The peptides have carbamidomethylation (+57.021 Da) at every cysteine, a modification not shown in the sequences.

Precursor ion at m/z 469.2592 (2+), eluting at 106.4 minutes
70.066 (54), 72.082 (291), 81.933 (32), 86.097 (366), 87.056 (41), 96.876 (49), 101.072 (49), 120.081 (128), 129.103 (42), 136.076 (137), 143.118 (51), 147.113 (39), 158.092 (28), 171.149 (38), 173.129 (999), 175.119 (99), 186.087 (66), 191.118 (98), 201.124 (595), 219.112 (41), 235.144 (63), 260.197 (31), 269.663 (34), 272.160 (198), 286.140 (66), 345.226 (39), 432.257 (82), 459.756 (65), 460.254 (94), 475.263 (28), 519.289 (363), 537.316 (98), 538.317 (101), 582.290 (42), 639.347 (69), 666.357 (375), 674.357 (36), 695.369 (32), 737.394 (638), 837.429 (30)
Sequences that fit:
1) SLAFSSVAR [99%]
Elemental formula: C41H68N12O13; Calculated monoisotopic mass: 936.5029 Da; Mass error: +1.0 ppm; Intensity explained: 78%; Bonds covered: 6 of 8; Measured neutral mass: 936.504 Da; Peptide ends: one end was not made by the enzyme
Fragment annotation: imm(V) at 72.082, imm(L/I) at 86.097, imm(F) at 120.081, y(1)-NH3 at 158.092, a(2) at 173.129, y(1) at 175.119, int. AF-CO at 191.118, b(2) at 201.124, int. AF at 219.112, b(3) at 272.160, y(3) at 345.226, y(4) at 432.257, precursor-H2O^2+ at 460.254, y(5) at 519.289, y(6) at 666.357, b(7)-H2O at 674.357, y(7) at 737.394

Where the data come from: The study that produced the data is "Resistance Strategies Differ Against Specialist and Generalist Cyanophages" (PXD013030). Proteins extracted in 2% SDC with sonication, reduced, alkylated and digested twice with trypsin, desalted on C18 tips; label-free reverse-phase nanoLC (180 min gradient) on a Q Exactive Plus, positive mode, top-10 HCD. Conditions of this sample: organism: Synechococcus; treatment: cyanophage infection. Protease: trypsin. The peptide ions were fragmented by HCD.